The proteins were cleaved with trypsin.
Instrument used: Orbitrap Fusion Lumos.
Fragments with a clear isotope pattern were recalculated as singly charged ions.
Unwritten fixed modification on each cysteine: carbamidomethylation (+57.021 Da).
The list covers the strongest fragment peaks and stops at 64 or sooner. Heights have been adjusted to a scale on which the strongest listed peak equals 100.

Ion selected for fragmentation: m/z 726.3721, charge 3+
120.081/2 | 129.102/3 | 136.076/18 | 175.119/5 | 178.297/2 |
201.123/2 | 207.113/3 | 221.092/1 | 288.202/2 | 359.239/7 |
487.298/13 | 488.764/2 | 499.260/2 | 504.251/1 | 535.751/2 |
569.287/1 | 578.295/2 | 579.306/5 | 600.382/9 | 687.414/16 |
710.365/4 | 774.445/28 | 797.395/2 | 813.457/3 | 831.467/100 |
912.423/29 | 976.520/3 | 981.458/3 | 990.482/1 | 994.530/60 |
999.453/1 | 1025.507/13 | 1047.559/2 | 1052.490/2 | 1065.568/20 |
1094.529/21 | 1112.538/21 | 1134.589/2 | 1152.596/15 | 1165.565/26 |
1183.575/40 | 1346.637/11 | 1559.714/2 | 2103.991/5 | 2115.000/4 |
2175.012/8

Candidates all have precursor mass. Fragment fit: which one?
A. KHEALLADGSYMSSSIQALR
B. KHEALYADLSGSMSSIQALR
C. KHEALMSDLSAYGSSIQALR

C. b and y ions matched in the spectrum: 8 for A, 7 for B and 18 for C.

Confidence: almost certain
What each peak is:
y1: 175.119
y2: 288.202
y3: 359.239
y4: 487.298
y5: 600.382
y6: 687.414
y7: 774.445
y8: 831.467
y9: 994.530
y10: 1065.568
y11: 1152.596
b6: 710.365
b7: 797.395
b8: 912.423
b9: 1025.507
b10: 1112.538
b11: 1183.575
b12: 1346.637
y8-H2O: 813.457
y9-H2O: 976.520
y9-H2O^2: 488.764
y10-H2O: 1047.559
y11-H2O: 1134.589
b9-H2O^2: 504.251
b10-H2O: 1094.529
b11-H2O: 1165.565
b15-H2O: 1559.714
LS internal: 201.123
YG internal: 221.092
immonium Y: 136.076